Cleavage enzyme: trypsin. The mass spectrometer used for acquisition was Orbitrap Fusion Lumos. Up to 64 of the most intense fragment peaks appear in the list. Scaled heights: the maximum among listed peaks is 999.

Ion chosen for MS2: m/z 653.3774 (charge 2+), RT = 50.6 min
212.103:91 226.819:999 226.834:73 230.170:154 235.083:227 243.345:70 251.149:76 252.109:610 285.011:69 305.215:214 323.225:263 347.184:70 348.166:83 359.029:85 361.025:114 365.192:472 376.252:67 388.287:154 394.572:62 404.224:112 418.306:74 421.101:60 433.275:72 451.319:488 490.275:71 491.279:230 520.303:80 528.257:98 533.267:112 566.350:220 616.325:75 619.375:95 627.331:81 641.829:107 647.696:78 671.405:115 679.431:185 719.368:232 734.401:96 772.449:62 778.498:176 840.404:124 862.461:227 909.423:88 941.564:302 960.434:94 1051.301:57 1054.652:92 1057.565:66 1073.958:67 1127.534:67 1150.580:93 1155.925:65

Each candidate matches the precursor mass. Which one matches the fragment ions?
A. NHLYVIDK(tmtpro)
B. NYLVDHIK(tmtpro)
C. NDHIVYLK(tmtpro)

Answer: A
Count of matched b and y ions: 10 for A, 2 for B and 1 for C.

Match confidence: 99%
Peak labels:
- 451.319: y1
- 566.350: y2
- 679.431: y3
- 778.498: y4
- 941.564: y5
- 1054.652: y6
- 252.109: b2
- 365.192: b3
- 528.257: b4
- 627.331: b5
- 235.083: b2-NH3
- 347.184: b3-H2O
- 348.166: b3-NH3
- 305.215: whole tag